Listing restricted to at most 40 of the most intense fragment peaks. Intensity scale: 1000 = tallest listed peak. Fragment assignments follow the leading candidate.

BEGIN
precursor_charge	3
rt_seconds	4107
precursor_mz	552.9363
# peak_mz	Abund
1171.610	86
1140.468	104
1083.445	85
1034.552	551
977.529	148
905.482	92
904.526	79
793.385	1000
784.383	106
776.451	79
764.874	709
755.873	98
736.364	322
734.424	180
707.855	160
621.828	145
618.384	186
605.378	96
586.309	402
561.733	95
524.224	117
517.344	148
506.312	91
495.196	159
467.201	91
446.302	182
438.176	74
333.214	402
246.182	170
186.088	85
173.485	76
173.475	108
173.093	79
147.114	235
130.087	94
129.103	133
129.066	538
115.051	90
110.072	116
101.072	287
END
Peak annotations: y1 at 147.114, y2 at 246.182, y3 at 333.214, y4 at 446.302, y6 at 618.384, y8 at 776.451, y11 at 977.529, y12 at 1034.552, y13 at 1171.610, y13(2+) at 586.309, y14(2+) at 621.828, y16(2+) at 707.855, y17(2+) at 736.364, y18(2+) at 764.874, y19(2+) at 793.385, b2 at 129.066, b3 at 186.088, b15 at 1140.468, y1-H2O at 129.103, y1-NH3 at 130.087, y18-H2O(2+) at 755.873, y19-H2O(2+) at 784.383, b15-H2O(2+) at 561.733, a2 at 101.072, int(GG) at 115.051, int(TA) at 173.093, H immonium at 110.072
Ranking:
- AGGGGDAHGGGSGTTAISVK, 99%
Calculated monoisotopic mass: 1655.7863 Da; Precursor error: +0.4 ppm; Explained intensity: 83%; Cleavages seen: 15 of 19; Measured neutral mass: 1655.787 Da; Residues the ladder does not order: G5-D6, G10-S12, G13-T14

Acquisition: Derived from Nitratidesulfovibrio vulgaris str. Hildenborough. Sample details: strain: Hildenborough DSM 644; material: whole cell pellet; treatment: no sulfamethoxazole; dose: 0 µM; medium: hydrogen, acetate, sulfate; time: day 31, late stationary phase; extract: tryptic digest of crude extract. Protein cleavage by trypsin. The measurements used Orbitrap Fusion as the mass spectrometer and HCD for fragmentation.